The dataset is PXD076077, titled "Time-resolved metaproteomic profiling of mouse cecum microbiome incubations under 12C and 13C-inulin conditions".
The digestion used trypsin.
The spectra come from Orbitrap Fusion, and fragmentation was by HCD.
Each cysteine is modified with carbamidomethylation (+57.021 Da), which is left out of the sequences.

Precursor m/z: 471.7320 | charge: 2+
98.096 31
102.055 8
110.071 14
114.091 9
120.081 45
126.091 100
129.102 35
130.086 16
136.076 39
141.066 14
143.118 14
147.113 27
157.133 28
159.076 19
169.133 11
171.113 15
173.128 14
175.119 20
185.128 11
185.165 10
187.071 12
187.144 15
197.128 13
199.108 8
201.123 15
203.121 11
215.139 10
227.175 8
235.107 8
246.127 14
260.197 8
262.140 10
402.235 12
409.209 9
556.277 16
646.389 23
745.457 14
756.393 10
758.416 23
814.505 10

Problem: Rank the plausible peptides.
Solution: GETVFFDK
Match confidence: 99%

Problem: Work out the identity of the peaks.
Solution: imm(E) at 102.055; imm(F) at 120.081; y1-H2O at 129.102; y1-NH3 at 130.086; y1 at 147.113; a2 at 159.076; b2 at 187.071; y2 at 262.140; y3 at 409.209; y4 at 556.277; y6 at 756.393

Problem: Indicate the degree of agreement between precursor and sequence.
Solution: The calculated m/z comes out at 471.7320, for an error of 0.0 ppm.

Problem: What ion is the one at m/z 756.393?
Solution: The ion y6 accounts for m/z 756.393: the last 6 residues (TVFFDK), charge 1+.

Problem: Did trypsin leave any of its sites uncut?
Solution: No missed sites.

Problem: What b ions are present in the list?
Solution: b2.